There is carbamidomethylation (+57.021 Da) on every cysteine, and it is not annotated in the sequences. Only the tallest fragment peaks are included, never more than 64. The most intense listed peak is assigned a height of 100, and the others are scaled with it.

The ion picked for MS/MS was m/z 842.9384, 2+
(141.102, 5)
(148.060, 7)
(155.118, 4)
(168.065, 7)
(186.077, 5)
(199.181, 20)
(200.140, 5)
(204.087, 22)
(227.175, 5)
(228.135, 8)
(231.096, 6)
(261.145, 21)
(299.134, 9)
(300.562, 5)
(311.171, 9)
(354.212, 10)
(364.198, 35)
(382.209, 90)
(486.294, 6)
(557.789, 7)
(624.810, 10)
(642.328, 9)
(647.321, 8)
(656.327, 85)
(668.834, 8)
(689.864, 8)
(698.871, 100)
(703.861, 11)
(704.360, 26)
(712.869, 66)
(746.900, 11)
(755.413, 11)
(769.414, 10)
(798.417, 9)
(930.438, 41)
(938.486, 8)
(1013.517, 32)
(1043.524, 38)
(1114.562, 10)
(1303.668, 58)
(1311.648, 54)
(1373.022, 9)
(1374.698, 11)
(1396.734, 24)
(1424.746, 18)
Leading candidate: (-17.03)-QAKAPYRASGPSNLLE
Match confidence: very strong
Molecular formula: C74H117N21O24
Error: +2.5 ppm
Explained intensity: 66%
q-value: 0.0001
Taxon: Mus musculus
Observed mass: 1683.862 Da
Peak labels: {"y1": 148.060, "LL-CO internal": 199.181, "AK internal": 200.140, "LL internal": 227.175, "NL internal": 228.135, "y2": 261.145, "PSN internal": 299.134, "b3": 311.171, "a4": 354.212, "b4-H2O": 364.198, "b4": 382.209, "b6": 642.328, "b13-H2O(2+)": 647.321, "b13(2+)": 656.327, "b14-H2O(2+)": 703.861, "b14-NH3(2+)": 704.360, "b14(2+)": 712.869, "b15(2+)": 769.414, "b9-H2O": 938.486, "b10": 1013.517, "y12": 1303.668, "b13": 1311.648, "y13": 1374.698, "a14": 1396.734, "b14": 1424.746}

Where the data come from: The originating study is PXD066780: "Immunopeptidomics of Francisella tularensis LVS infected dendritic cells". MHC-II (I-Ab) complexes were immunoprecipitated with Y-3P antibody, acid-eluted and cleaned by SCX and C18 solid-phase extraction. Bacterial pellets were lysed in SDC and digested with Lys-C/trypsin. Nano-LC C18 reversed phase with positive-mode HCD DDA on a Q Exactive. Which protease was used? None; the peptides were measured undigested. Which instrument? Q Exactive.